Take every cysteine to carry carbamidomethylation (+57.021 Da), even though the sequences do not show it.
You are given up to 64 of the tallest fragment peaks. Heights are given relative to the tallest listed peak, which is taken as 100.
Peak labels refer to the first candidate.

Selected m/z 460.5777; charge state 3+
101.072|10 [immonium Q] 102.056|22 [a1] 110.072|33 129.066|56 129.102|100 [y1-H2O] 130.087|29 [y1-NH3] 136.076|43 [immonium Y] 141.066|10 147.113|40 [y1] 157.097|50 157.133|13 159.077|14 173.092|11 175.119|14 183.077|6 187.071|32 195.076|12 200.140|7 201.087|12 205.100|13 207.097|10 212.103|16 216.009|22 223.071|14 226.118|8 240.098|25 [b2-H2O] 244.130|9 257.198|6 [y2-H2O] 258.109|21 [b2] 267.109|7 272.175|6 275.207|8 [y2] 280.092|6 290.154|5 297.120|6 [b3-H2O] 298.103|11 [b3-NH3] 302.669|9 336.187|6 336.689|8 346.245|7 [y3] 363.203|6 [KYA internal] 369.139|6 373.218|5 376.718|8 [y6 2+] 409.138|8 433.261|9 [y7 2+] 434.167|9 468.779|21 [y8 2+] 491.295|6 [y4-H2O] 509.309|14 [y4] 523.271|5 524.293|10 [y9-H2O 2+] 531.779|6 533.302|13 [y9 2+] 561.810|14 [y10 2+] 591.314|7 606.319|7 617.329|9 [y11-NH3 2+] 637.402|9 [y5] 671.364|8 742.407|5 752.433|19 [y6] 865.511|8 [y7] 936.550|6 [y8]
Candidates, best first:
1) EQGEALDKYAKK: secure
Modifications: none
Calculated mass: 1378.7092 Da
Error: +1.5 ppm
Share of listed intensity explained: 50%
Protein match: Malate dehydrogenase, cytoplasmic (EmuJ_000417100, A0A068Y451)
Location: 111-122

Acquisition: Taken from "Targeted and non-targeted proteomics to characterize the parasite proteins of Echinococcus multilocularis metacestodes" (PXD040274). Origin (species): Echinococcus multilocularis. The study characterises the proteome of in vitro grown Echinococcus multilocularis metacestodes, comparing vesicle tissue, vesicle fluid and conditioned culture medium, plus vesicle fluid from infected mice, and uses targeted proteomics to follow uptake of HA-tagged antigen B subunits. Recorded for this sample: material: metacestode vesicle tissue; method: nanoLC C18, Q Exactive, data-dependent label-free. Proteins were digested with trypsin. The experiment used HCD for fragmentation.